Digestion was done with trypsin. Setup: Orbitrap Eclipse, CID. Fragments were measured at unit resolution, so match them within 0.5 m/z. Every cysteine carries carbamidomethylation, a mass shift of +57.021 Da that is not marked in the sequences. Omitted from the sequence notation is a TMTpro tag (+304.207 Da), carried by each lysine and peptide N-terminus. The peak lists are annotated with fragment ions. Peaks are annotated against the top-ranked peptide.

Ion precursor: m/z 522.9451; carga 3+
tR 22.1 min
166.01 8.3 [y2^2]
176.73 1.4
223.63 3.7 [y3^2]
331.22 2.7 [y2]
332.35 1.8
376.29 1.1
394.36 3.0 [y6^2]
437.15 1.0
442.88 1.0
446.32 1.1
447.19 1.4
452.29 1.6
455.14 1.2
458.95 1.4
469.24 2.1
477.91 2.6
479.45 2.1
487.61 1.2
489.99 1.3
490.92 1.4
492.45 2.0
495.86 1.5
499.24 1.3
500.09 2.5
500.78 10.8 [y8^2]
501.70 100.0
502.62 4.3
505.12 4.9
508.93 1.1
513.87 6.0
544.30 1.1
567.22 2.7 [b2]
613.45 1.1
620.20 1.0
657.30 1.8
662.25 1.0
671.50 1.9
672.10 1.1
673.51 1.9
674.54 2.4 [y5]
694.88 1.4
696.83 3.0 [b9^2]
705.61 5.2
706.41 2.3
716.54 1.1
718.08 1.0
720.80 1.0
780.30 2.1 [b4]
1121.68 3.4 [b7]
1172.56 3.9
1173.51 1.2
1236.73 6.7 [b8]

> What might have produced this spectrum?
M[Oxidation]DNVLIDDRR (prob. 99%)

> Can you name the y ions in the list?
y2, y3, y5, y6 and y8.

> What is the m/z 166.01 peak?
The m/z 166.01 peak is y2^2, meaning the last 2 residues (RR), charge 2+.

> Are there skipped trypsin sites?
1: after R9.

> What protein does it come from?
Peptidyl-prolyl cis-trans isomerase-like 4 (PPIL4, Q8WUA2), residues 301 to 310.